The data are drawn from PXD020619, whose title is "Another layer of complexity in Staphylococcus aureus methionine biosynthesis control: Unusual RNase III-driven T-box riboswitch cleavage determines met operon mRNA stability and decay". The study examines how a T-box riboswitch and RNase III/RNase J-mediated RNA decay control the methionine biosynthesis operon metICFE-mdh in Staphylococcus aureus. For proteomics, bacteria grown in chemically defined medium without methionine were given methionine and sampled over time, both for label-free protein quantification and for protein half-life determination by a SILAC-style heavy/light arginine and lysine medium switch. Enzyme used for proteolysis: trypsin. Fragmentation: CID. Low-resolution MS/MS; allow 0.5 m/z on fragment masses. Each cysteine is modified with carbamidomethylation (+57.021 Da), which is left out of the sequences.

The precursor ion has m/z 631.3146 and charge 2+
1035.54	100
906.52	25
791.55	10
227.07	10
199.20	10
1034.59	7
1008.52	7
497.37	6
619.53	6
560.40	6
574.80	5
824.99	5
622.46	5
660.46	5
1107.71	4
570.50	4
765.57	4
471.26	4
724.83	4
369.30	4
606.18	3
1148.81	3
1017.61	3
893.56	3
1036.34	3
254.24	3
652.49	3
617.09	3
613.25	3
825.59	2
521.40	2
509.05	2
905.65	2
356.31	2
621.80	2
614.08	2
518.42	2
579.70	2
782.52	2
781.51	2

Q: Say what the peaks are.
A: 254.24 is y_2, 369.30 is y_3, 497.37 is y_4, 791.55 is y_6, 906.52 is y_7, 1035.54 is y_8, 518.42 is y_8²⁺, 1148.81 is y_9, 227.07 is b_2, 356.31 is b_3, 471.26 is b_4, 765.57 is b_6, 893.56 is b_7, 1008.52 is b_8, 1107.71 is b_9, 1017.61 is y_8-H2O, 199.20 is a_2, 622.46 is parent-H2O²⁺, 1036.34 is y_8 iso1

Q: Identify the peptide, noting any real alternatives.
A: LIEDYMQDVK(+8)
Certainty: almost certain
Could also be: none

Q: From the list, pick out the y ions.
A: y2, y3, y4, y6, y7, y8 and y9.